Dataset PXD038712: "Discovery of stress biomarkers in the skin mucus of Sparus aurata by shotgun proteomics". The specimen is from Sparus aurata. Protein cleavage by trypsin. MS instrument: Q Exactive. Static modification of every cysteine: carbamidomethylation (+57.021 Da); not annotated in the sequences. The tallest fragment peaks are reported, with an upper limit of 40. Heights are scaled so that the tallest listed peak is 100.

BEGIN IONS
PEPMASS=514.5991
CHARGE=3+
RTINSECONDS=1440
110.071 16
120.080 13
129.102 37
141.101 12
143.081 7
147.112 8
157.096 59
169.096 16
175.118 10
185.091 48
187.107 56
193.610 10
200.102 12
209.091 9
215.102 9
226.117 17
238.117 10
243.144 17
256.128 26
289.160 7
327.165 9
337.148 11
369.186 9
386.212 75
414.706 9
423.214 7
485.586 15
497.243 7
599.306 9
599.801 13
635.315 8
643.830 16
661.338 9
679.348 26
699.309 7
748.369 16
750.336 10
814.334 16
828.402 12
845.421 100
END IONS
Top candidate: SPAAQNKPSFQPGGR
Assignment confidence: 0.99
PTMs: none
Explained intensity: 76%
Cleavages seen: 10 of 14
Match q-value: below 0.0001
Protein: PDZ and LIM domain 5b (PDLIM5, A0A671XU18)
Protein positions: 367-381
Protein's organism: Sparus aurata
Stretches of unproven order: Q5-K7, F10-Q11
Annotation: F immonium = 120.080; int. PA-CO = 141.101; int. AA = 143.081; a2 = 157.096; int. PA = 169.096; y1 = 175.118; b2 = 185.091; y4 2+ = 193.610; int. AQ = 200.102; int. QP = 226.117; b3-H2O = 238.117; int. NK = 243.144; b3 = 256.128; y3 = 289.160; b4 = 327.165; y4-NH3 = 369.186; y4 = 386.212; y8 2+ = 423.214; y14 3+ = 485.586; y5-NH3 = 497.243; y11-H2O 2+ = 599.306; y11-NH3 2+ = 599.801; y12-NH3 2+ = 635.315; y12 2+ = 643.830; y6 = 661.338; y13 2+ = 679.348; y7 = 748.369; y8-NH3 = 828.402; y8 = 845.421